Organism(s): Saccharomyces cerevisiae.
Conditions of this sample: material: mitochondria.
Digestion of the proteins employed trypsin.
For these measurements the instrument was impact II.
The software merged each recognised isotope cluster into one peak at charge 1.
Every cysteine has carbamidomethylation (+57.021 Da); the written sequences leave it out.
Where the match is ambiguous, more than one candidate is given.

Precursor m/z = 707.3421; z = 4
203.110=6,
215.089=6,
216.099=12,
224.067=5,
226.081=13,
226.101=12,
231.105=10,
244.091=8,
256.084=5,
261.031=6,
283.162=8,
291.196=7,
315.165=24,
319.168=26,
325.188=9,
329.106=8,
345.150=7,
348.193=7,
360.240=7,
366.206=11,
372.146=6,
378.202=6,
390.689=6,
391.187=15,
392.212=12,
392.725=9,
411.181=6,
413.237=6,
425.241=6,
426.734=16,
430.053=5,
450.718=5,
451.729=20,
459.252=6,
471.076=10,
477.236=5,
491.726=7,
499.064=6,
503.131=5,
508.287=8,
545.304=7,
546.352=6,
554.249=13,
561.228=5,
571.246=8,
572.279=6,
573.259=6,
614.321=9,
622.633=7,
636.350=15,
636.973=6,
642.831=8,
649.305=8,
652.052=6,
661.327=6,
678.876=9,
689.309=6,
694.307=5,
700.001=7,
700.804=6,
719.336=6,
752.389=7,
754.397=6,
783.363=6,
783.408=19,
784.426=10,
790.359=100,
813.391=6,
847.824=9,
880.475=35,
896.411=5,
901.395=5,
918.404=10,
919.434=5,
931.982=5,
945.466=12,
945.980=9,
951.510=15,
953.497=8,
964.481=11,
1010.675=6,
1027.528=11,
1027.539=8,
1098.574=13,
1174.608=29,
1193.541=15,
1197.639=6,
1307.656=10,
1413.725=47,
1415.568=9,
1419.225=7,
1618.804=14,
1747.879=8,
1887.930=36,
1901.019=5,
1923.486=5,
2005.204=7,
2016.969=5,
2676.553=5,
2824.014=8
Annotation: {"391.19": "y(3)", "790.36": "y(7)", "918.40": "y(8)", "783.36": "y(13)(2+)", "508.29": "b(5)", "636.35": "b(6)", "783.41": "b(7)", "392.21": "b(7)(2+)", "880.48": "b(8)", "1027.54": "b(9)", "1174.61": "b(10)", "752.39": "b(13)(2+)", "901.40": "y(8)-NH3", "945.98": "b(16)-H2O(2+)", "348.19": "internal-FSI", "477.24": "internal-FSIE"}
Shortlist:
  LSHAVQFPFFSIENQYQPSSQEDK [0.90]
Formula: C128H184N32O41
Precursor mass error: +3.4 ppm
Share of listed intensity explained: 27%
Protein: Phosphatidylinositol 4,5-bisphosphate-binding protein SLM1 (SLM1, P40485)
Residues: 227-250
Taxon: Saccharomyces cerevisiae
Stretches of unproven order: L1-V5, I12-E13, N14-Y16, P18-Q21, E22-K24